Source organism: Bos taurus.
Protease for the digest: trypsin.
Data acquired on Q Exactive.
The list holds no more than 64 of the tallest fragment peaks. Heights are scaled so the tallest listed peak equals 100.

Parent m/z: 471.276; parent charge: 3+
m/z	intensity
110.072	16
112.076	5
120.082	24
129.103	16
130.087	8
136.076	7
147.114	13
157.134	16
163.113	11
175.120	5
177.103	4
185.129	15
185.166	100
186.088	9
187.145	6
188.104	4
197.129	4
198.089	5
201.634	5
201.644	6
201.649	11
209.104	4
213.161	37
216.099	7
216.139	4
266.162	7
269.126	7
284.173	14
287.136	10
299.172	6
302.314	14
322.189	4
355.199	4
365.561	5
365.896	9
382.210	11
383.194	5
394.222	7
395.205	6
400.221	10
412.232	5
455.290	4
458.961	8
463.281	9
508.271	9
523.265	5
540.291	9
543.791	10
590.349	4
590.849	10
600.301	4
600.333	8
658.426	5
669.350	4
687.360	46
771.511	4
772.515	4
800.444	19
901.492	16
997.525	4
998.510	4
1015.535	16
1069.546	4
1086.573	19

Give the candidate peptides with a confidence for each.
LVIANTLFQQHK (high)

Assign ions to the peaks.
a2+: 185.166
y5+: 687.360
b2+: 213.161
imm(F): 120.082
y6+: 800.444
y9+: 1086.573
imm(H): 110.072
y8+: 1015.535
int(IA-CO): 157.134
y1-H2O+: 129.103
y7+: 901.492
int(IA): 185.129
y2+: 284.173
y1+: 147.114
int(IANT): 400.221
int(ANT): 287.136
y9++: 543.791
y4+: 540.291
int(AN): 186.088
y8++: 508.271
y10++: 600.333
y1-NH3+: 130.087
y3-H2O+: 394.222
int(NT): 216.099
int(ANT-H2O): 269.126
y2-H2O+: 266.162
int(IAN): 299.172
y3-NH3+: 395.205
y3+: 412.232
int(NT-H2O): 198.089
y4-NH3+: 523.265
y9-NH3+: 1069.546
y8-H2O+: 997.525
int(NT-CO): 188.104
y8-NH3+: 998.510